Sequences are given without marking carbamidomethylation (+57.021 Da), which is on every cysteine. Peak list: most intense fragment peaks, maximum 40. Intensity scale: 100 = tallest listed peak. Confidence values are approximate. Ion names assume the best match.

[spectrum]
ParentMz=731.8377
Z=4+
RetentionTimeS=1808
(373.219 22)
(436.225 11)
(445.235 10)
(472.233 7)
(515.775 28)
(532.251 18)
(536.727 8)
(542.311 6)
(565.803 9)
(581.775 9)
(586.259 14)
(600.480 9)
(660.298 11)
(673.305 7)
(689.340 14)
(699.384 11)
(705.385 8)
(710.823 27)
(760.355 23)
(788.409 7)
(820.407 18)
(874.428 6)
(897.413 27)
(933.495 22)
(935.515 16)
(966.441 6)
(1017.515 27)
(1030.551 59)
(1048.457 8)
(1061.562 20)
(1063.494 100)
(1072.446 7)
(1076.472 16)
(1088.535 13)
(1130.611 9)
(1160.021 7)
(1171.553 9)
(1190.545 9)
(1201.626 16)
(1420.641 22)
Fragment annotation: y11^2 = 660.30, y23^4 = 673.31, y12^2 = 710.82, y13^2 = 760.36, y15^2 = 874.43, y23^3 = 897.41, b17-H2O^2 = 966.44, a9 = 1048.46, b9 = 1076.47, b20-NH3^2 = 1160.02, y10 = 1190.55, y12 = 1420.64
Possible identities:
#1 SFPDEKNEETEVVTETNEEKTDPEK 90%
Error: +4.2 ppm

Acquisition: Organism: Arabidopsis thaliana. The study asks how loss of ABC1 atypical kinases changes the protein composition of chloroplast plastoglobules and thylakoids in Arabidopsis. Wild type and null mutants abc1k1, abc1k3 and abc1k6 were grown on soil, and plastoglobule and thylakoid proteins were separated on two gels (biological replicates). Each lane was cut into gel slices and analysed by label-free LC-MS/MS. The sample: strain: Col-0; time: 2.5 weeks growth; medium: soil, 16 hour photoperiod. Digestion enzyme: trypsin. The instrument used was Q Exactive.